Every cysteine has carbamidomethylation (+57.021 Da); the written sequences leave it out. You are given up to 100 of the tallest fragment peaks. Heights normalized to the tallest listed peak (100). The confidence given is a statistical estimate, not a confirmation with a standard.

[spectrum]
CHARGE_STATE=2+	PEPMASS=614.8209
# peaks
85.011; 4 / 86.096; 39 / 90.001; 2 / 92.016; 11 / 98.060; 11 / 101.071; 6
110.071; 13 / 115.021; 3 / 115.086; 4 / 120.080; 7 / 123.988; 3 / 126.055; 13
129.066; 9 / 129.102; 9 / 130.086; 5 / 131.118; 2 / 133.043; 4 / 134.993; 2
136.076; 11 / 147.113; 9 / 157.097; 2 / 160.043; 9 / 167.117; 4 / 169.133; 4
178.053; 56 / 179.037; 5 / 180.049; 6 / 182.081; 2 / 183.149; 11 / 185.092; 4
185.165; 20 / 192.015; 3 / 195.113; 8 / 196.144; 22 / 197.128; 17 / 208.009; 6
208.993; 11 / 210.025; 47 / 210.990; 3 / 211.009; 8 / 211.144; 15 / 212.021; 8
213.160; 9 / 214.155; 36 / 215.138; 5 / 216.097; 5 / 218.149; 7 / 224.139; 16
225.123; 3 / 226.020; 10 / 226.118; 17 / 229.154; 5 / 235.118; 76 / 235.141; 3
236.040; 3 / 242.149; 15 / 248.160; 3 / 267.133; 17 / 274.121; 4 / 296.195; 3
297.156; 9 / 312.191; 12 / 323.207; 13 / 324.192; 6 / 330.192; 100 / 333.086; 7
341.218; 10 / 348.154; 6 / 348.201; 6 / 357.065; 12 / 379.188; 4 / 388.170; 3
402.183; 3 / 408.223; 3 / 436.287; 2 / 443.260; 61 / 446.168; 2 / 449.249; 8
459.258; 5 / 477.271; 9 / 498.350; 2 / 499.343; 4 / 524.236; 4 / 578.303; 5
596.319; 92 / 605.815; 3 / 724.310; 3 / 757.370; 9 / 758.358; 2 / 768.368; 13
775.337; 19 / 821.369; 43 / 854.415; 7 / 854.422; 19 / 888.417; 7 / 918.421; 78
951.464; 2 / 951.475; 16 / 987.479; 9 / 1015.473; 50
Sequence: QIVICGDPQAK
Reliability: 99%
Other candidates: n/a
Monoisotopic mass: 1227.6282 Da
Precursor mass error: -0.7 ppm
Intensity explained: 30%
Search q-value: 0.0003
Protein: Spermatogenesis-associated protein 20 (Spata20, Q80YT5)
Protein positions: 707-717
Species: Mus musculus
Stretches of unproven order: Q1-I2, C5-D7, P8-Q9
Marked peaks: {"L/I immonium": 86.096, "a1": 101.071, "y1-H2O": 129.102, "y1-NH3": 130.086, "C(cam) immonium": 133.043, "y1": 147.113, "a2": 214.155, "y2": 218.149, "b2-H2O": 224.139, "b2-NH3": 225.123, "b2": 242.149, "internal-PQA": 297.156, "b3-H2O": 323.207, "b3-NH3": 324.192, "internal-CGD": 333.086, "b3": 341.218, "y7^2": 388.170, "b4-H2O": 436.287, "y4": 443.260, "internal-ICGD": 446.168, "b5-H2O": 596.319, "p-H2O^2": 605.815, "b7-H2O": 768.368, "y7": 775.337, "y8": 888.417, "y9": 987.479}

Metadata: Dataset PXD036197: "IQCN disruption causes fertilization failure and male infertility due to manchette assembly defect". The sample was sourced from Mus musculus. The study examines how loss of the IQ-motif protein IQCN causes sperm head defects and fertilization failure. Calmodulin was immunoprecipitated from testes of wild-type and Iqcn knockout mice (two per group) and co-precipitated proteins were quantified label-free by LC-MS to find calmodulin-binding proteins altered by IQCN loss. Enzyme used for proteolysis: trypsin. For these measurements the instrument was Q Exactive HF. The peak lists were processed by MaxQuant, which moves fragments of known charge to their 1+ m/z.